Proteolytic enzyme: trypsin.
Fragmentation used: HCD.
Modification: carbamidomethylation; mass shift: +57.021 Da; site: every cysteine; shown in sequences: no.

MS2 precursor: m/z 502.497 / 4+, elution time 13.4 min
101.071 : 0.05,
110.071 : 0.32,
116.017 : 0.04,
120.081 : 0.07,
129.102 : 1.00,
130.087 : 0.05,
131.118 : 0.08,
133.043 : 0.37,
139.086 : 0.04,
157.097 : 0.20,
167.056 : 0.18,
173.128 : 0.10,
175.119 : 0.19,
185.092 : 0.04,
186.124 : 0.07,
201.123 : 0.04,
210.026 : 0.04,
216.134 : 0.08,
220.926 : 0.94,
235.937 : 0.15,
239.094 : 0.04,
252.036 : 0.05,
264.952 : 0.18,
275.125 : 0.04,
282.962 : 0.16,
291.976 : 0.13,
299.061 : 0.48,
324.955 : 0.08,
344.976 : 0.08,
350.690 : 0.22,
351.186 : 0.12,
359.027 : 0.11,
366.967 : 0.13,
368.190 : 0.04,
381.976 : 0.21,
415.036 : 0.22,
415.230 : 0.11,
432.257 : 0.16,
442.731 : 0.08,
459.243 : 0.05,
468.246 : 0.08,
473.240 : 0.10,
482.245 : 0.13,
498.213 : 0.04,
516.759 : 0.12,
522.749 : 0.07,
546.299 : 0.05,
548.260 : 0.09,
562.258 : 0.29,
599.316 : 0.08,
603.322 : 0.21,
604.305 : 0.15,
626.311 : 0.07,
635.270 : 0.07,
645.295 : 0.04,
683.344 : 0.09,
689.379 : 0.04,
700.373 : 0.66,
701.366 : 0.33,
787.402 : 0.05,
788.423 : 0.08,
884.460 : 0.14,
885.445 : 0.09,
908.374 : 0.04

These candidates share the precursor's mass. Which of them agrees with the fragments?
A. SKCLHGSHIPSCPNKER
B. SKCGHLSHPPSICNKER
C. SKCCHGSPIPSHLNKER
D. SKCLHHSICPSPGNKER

Answer: D (SKCLHHSICPSPGNKER). In terms of matched b and y ions, the counts are 5 for A, 4 for B, 4 for C and 14 for D.

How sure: 0.98
Matched peaks:
* 110.071 = Imm-H
* 133.043 = Imm-C(cam)
* 175.119 = y1
* 216.134 = b2
* 350.690 = y6++
* 415.230 = y3-NH3
* 432.257 = y3
* 442.731 = y8++
* 473.240 = b8-H2O++
* 482.245 = b8++
* 498.213 = internal-HSIC
* 522.749 = y9++
* 546.299 = y4
* 562.258 = b9++
* 603.322 = y5
* 626.311 = b5
* 645.295 = b11-H2O++
* 683.344 = y6-NH3
* 700.373 = y6
* 787.402 = y7
* 884.460 = y8